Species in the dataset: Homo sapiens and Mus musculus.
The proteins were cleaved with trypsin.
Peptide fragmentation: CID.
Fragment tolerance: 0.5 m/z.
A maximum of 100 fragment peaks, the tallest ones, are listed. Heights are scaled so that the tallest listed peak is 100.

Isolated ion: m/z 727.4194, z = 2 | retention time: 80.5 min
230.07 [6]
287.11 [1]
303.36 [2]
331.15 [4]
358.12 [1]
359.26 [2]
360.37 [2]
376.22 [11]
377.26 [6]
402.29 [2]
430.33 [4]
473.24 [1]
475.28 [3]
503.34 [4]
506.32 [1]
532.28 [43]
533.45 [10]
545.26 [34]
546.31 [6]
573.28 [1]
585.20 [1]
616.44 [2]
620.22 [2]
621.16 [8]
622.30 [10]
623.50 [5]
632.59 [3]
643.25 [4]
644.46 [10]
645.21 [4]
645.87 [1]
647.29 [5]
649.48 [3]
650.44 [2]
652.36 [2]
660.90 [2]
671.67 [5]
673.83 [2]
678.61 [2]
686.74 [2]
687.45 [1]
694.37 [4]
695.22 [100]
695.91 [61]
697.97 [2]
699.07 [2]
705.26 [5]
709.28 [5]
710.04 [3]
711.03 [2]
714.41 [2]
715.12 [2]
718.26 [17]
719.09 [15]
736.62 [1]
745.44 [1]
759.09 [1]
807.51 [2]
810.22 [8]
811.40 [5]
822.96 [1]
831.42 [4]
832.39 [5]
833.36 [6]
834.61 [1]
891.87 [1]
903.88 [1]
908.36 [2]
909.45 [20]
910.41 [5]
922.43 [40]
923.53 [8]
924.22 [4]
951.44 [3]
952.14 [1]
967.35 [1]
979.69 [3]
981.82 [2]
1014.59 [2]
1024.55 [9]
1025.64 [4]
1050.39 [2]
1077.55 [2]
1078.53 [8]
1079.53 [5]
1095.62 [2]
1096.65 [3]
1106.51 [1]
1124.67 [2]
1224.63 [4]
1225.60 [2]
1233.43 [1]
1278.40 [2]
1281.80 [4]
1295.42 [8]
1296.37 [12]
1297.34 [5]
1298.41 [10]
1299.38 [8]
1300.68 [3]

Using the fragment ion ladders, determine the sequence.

From precursor m/z 727.4194 and charge 2+, the neutral mass comes to 1452.824 Da.

y ladder, read from the C-terminal end, beginning with water plus a proton (19.018):
y1 376.22: +357.20 = K(+229.16)
y2 475.28: +99.06 = V
y3 532.28: +57.00 = G
y4 647.29: +115.01 = D
y5 810.22: +162.93 = Y
y6 909.45: +99.23 = V
y7 1024.55: +115.10 = D
The last y ion falls 429.28 short of MH+, which corresponds to a gap that may be A + E, or L/I + S, or T + V, after taking off the terminal +229.16 (this step gives no order)

b series from the N-terminal end, starting value H+ (1.007):
b1 331.15: +330.14 = T with the terminal +229.16
b2 430.33: +99.18 = V
b3 545.26: +114.93 = D
b4 644.46: +99.20 = V
b6 922.43: +277.97 = a gap that may be D + Y, or F + M, or M + M(+15.99) (this step gives no order)
b? 1078.53: +156.10 = a gap that may be R, or G + V (this step gives no order)
What remains between the final b ion and the whole peptide (MH+, less water)? 357.29 = K(+229.16)

The peptide comes out as (tmt)-TVDVYDGVK(tmt), calculated mass 1452.823 Da.

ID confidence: 99%
Identified fragments: 331.15 b1, 376.22 y1, 430.33 b2, 475.28 y2, 532.28 y3, 533.45 y3 13C, 545.26 b3, 546.31 b3 13C, 644.46 b4, 647.29 y4, 718.26 precursor-H2O 2+, 810.22 y5, 811.40 y5 13C, 909.45 y6, 910.41 y6 13C, 922.43 b6, 923.53 b6 13C, 951.44 a7, 1024.55 y7, 1025.64 y7 13C, 1078.53 b8, 1079.53 b8 13C